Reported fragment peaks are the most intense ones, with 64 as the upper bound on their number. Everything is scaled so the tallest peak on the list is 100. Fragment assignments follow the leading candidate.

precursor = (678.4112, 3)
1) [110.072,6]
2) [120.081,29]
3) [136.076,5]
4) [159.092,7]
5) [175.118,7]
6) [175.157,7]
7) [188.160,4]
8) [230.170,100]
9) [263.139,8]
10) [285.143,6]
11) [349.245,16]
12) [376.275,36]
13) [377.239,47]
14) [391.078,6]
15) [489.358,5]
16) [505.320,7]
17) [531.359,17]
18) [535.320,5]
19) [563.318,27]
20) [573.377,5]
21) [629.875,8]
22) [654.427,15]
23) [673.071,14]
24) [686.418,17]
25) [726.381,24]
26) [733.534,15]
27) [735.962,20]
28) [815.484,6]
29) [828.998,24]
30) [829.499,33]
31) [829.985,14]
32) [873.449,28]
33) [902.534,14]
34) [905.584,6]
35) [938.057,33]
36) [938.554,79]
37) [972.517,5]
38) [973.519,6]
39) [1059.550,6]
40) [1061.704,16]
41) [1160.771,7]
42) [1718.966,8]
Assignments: y(1) +K[TMT6plex] = 376.28, y(2) +K[TMT6plex] = 733.53, y(5) +SQL = 1061.70, y(5)^2 = 531.36, y(6) +V = 1160.77, y(7)^2 +F = 654.43, y(8)^2 +Y = 735.96, y(9)^2 +W = 829.00, b(1) +[TMT6plex]-F = 377.24, b(2) +W = 563.32, b(3) +Y = 726.38, b(4) +F = 873.45, b(5) +V = 972.52, b(6) +S = 1059.55, a(1) = 349.25, a(2) = 535.32, Imm-F = 120.08, Imm-Y = 136.08, Imm-W = 159.09, intact tag = 230.17, y(9)^2 M+1 = 829.50, b(5) M+1 = 973.52
Interpretation: [TMT6plex]-FWYFVSQLK[TMT6plex]K[TMT6plex]
Match probability: 0.99
Other contenders: none close
PTMs: a TMT 6/10/11-plex tag on the N-terminus, a TMT 6/10/11-plex tag on K9 and a TMT 6/10/11-plex tag on K10
Formula: C93[13C]12H156N17[15N]3O20
Calculated mass: 2032.2118 Da
Share of listed intensity explained: 65%
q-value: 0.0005
Order not shown by the fragments: Q7-L8

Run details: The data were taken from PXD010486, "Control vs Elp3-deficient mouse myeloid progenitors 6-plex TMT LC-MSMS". Sample origin: Mus musculus. Recorded for this sample: material: bone marrow myeloid progenitor cells (Lineage- Sca1- Kit+); genotypes mixed: control (Elp3 floxed) and Elp3-deficient (Elp3 floxed vav-iCre), 3 each. Digested with trypsin. Instrument | Q Exactive.